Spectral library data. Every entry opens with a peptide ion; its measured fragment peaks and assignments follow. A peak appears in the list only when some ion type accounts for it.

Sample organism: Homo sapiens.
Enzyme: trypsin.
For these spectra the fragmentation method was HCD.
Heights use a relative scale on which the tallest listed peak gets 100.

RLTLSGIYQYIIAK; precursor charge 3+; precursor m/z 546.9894
-----
- 1032.583 <6> [b9+]
- 904.517 <15> [b8+]
- 898.504 <37> [y7+]
- 741.460 <65> [b7+]
- 735.445 <25> [y6+]
- 718.417 <11> [y6-NH3+]
- 713.468 <36> [a7+]
- 628.376 <100> [b6+]
- 610.362 <5> [b6-H2O+]
- 607.379 <33> [y5+]
- 600.386 <10> [a6+]
- 571.358 <5> [b5+]
- 568.277 <8> [internal IYQY]
- 553.344 <5> [b5-H2O+]
- 484.326 <8> [b4+]
- 456.329 <6> [a4+]
- 455.195 <12> [internal YQY]
- 444.319 <13> [y4+]
- 390.240 <5> [internal YII]
- 371.239 <11> [b3+]
- 331.233 <17> [y3+]
- 292.129 <19> [internal YQ]
- 277.178 <5> [b5-H2O++]
- 277.155 <11> [internal IY]
- 249.160 <11> [internal IY-CO]
- 218.149 <18> [y2+]
- 147.112 <14> [y1+]
- 136.076 <84> [Imm-Y]
- 130.086 <6> [y1-NH3+]
- 129.102 <8> [y1-H2O+]
- 101.071 <5> [Imm-Q]
-----
ID confidence: 0.99

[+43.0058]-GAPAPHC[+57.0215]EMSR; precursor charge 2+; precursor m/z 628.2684
-----
- 1084.468 <16> [y9+]
- 987.415 <17> [y8+]
- 916.376 <72> [y7+]
- 899.348 <4> [y7-NH3+]
- 819.323 <18> [y6+]
- 682.264 <45> [y5+]
- 542.737 <22> [y9++]
- 522.232 <9> [y4+]
- 494.213 <7> [y8++]
- 458.692 <100> [y7++]
- 449.690 <11> [y7-H2O++]
- 410.166 <54> [y6++]
- 393.191 <9> [y3+]
- 269.125 <34> [b3+]
- 241.130 <4> [a3+]
- 235.119 <31> [internal PH]
- 207.124 <11> [internal PH-CO]
- 175.119 <17> [y1+]
- 172.072 <12> [b2+]
- 169.097 <30> [internal AP]
- 144.077 <5> [a2+]
- 141.102 <28> [internal AP-CO]
- 133.043 <7> [Imm-C(cam)]
- 112.088 <4> [Imm-R-NH3]
- 110.072 <13> [Imm-H]
- 101.035 <12> [b1+]
-----
ID confidence: 0.99

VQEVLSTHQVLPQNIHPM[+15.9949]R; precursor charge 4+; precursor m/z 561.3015
-----
- 1008.515 <46> [y8+]
- 1005.504 <14> [b9-NH3+]
- 944.510 <68> [y8-CH4SO+]
- 894.471 <27> [b8+]
- 876.462 <21> [b8-H2O+]
- 783.396 <21> [y6+]
- 719.397 <41> [y6-CH4SO+]
- 605.354 <20> [y5-CH4SO+]
- 590.307 <16> [internal PQNIH]
- 556.268 <56> [y4+]
- 504.758 <61> [y8++]
- 492.269 <67> [y4-CH4SO+]
- 472.758 <41> [y8-CH4SO++]
- 419.209 <87> [y3+]
- 357.177 <27> [b3+]
- 355.210 <100> [y3-CH4SO+]
- 340.161 <49> [internal PQN]
- 266.126 <16> [internal HQ]
- 229.119 <18> [internal EV]
- 228.135 <75> [b2+]
- 226.119 <34> [internal PQ]
- 211.108 <68> [b2-NH3+]
- 201.124 <35> [internal LS]
- 183.114 <23> [internal LS-H2O]
- 175.120 <23> [y1+]
- 110.072 <45> [Imm-H]
-----
ID confidence: 0.99

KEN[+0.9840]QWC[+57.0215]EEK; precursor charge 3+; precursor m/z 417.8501
-----
- 751.310 <12> [y5+]
- 565.228 <100> [y4+]
- 548.203 <14> [y4-NH3+]
- 547.221 <9> [y4-H2O+]
- 501.230 <21> [b4+]
- 484.201 <15> [b4-NH3+]
- 405.198 <20> [y3+]
- 387.187 <41> [y3-H2O+]
- 373.172 <17> [b3+]
- 367.642 <9> [y5-NH3++]
- 290.080 <13> [internal C[+57.0215]E]
- 276.155 <29> [y2+]
- 258.145 <32> [b2+]
- 245.076 <11> [internal EN[+0.9840]]
- 240.134 <18> [b2-H2O+]
- 187.087 <9> [b3++]
- 159.092 <94> [Imm-W]
- 147.113 <32> [y1+]
- 133.043 <15> [Imm-C(cam)]
- 130.086 <18> [y1-NH3+]
- 129.102 <42> [y1-H2O+]
- 102.055 <15> [Imm-E]
-----
ID confidence: 0.95

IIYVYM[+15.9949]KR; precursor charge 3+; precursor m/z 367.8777
-----
- 811.457 <7> [y6-CH4SO+]
- 712.386 <34> [y5+]
- 648.385 <42> [y5-CH4SO+]
- 613.317 <78> [y4+]
- 549.319 <63> [y4-CH4SO+]
- 494.771 <23> [y7++]
- 450.253 <7> [y3+]
- 438.228 <39> [y6++]
- 406.232 <15> [y6-CH4SO++]
- 386.254 <7> [y3-CH4SO+]
- 356.694 <23> [y5++]
- 324.698 <4> [y5-CH4SO++]
- 307.162 <7> [y4++]
- 303.216 <6> [y2+]
- 277.157 <19> [internal IY]
- 263.140 <8> [internal YV]
- 249.161 <38> [internal IY-CO]
- 235.146 <83> [internal YV-CO]
- 199.182 <47> [a2+]
- 175.120 <19> [y1+]
- 136.077 <100> [Imm-Y]
-----
ID confidence: 0.99